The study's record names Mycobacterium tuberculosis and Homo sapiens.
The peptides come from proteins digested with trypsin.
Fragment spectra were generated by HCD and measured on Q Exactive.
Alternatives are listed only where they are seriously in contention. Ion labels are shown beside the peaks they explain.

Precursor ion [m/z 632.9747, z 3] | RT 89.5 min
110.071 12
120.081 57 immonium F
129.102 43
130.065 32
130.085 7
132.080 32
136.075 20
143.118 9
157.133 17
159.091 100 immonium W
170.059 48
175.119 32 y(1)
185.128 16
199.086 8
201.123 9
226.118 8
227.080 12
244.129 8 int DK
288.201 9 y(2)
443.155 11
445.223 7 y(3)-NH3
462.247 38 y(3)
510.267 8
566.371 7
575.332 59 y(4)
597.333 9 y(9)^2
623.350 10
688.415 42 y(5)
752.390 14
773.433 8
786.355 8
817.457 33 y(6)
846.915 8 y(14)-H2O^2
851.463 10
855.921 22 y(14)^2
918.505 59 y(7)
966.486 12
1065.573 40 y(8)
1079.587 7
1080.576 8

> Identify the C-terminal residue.
Arginine, R.

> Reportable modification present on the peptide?
Yes. Mods: propionamide on C13.

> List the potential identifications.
{"WGTDEDKFTEILC(+71.04)LR": "probable"}

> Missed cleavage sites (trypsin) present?
The number of missed sites is 1: after K7.

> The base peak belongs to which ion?
The ion immonium W accounts for m/z 159.091: the immonium ion of tryptophan.

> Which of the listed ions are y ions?
y1, y2, y3, y4, y5, y6, y7, y8, y9 and y14.